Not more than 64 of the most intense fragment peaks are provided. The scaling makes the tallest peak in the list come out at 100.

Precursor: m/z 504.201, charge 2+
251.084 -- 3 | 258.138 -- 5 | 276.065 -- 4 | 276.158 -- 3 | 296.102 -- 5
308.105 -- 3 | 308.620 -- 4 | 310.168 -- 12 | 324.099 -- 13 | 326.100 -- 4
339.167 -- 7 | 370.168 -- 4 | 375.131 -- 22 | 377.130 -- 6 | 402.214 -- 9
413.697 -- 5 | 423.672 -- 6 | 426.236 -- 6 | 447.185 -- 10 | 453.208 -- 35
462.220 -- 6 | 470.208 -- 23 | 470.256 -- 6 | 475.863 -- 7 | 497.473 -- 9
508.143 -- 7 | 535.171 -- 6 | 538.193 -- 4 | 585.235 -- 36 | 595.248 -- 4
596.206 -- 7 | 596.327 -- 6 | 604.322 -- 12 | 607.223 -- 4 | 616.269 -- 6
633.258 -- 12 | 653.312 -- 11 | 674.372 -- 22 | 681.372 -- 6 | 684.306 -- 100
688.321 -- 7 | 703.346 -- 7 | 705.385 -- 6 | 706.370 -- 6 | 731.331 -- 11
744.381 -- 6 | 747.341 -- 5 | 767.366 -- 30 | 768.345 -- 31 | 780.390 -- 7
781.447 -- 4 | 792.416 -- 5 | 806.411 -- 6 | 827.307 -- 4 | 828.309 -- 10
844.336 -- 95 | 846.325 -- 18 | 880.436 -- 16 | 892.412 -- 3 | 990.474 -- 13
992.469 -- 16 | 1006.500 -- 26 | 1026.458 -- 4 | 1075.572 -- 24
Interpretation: YC[Carbamidomethyl]EHDQR
Certainty: low, 45%
Other contenders: none close
Fragment assignments:
684.306: y5
844.336: y6
324.099: b2
827.307: y6-NH3
296.102: a2

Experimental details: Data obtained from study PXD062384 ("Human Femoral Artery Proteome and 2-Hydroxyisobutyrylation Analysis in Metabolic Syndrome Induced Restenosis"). Organism: Homo sapiens. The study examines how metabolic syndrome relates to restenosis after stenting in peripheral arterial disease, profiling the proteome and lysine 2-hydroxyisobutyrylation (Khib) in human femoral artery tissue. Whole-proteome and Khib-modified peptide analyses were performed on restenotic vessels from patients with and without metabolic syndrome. The digestion used trypsin. Instrument used: timsTOF Pro. Multiply charged fragments may be listed at their singly charged m/z, since the data were charge-deconvoluted.